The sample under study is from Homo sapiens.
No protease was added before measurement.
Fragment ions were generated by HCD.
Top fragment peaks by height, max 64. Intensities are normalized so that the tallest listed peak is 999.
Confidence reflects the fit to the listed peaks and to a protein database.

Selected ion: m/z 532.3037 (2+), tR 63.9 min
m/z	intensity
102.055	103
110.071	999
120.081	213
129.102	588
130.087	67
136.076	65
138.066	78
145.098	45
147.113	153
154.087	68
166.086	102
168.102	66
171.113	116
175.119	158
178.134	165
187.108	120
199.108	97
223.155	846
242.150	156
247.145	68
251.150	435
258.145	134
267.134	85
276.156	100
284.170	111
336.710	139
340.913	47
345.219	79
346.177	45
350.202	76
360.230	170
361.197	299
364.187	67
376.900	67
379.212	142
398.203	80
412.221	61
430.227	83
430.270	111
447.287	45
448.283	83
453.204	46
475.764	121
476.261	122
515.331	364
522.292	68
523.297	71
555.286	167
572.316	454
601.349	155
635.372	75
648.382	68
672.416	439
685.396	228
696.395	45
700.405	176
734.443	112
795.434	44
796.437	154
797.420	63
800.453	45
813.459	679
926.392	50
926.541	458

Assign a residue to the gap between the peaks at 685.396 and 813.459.
That is a gap of 128.063, so it matches glutamine (Q) (residue mass 128.059).

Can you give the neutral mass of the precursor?
Taking the proton mass 1.00728 off the m/z and then multiplying by 2 gives 1062.593 Da.

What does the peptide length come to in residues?
Its length is 9 residues.

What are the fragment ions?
[(175.119, "y(1) +R"), (572.316, "y(5)"), (685.396, "y(6) +L"), (813.459, "y(7) +Q"), (926.541, "y(8) +L"), (251.150, "b(2) +HL"), (379.212, "b(3) +Q"), (555.286, "y(5)-NH3"), (796.437, "y(7)-NH3"), (361.197, "b(3)-H2O"), (223.155, "a(2)"), (523.297, "prec-H2O^2"), (171.113, "int(PT-CO)"), (199.108, "int(PT)"), (242.150, "int(LQ)"), (398.203, "int(PTAQ)"), (110.071, "immonium H")]

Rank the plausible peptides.
HLQLPTAQR
Certainty: 99%
Not ruled out: nothing close

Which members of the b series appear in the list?
b2 and b3.

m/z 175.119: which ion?
m/z 175.119, ion y(1), the last residue (R), charge 1+.

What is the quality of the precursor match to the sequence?
Expected m/z 532.3040; deviation -0.5 ppm.